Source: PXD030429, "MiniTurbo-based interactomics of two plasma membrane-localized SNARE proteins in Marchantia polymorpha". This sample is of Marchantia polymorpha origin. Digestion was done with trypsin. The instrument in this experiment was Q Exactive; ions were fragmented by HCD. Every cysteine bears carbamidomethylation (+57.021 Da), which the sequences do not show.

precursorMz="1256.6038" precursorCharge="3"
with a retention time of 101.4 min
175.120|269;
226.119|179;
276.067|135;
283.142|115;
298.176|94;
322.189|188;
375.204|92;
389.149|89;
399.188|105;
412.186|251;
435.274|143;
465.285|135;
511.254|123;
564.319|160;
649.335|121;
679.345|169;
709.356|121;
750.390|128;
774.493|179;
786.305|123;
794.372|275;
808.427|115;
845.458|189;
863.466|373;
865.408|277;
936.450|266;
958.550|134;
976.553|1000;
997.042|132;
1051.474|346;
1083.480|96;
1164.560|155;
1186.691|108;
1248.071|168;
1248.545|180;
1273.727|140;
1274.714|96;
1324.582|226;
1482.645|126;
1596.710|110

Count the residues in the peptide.
It has 34 residues.

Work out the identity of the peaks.
mz,ion
175.120,y1 +R
322.189,y2 +F
435.274,y3 +L
564.319,y4 +E
679.345,y5 +D
794.372,y6 +D
865.408,y7 +A
936.450,y8 +A
1051.474,y9 +D
1164.560,y10 +L
1324.582,y11 +C
1596.710,y14 +NGT
399.188,b4
649.335,b6 +IH
750.390,b7 +T
863.466,b8 +L
976.553,b9 +L
1186.691,b11 +PL
1273.727,b12 +S
845.458,b8-18
958.550,b9-18
226.119,int. PQ
276.067,int. CD
283.142,int. PQG
298.176,int. PLS
389.149,int. EVC
412.186,int. PQGE
465.285,int. IHTL
511.254,int. PQGEV

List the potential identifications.
SDPVIHTLLPLSPQGEVCDINGTCLDAADDELFR (confidence 99%)

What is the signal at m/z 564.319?
What appears at m/z 564.319 is y4, namely the last 4 residues (ELFR), charge 1+.

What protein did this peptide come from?
F-ATPase gamma subunit (Mp_5g19870, A0AAF6BK76), residues 243 to 276 (other genes whose proteins hold it: 1).

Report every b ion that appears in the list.
b4, b6, b7, b8, b9, b11 and b12.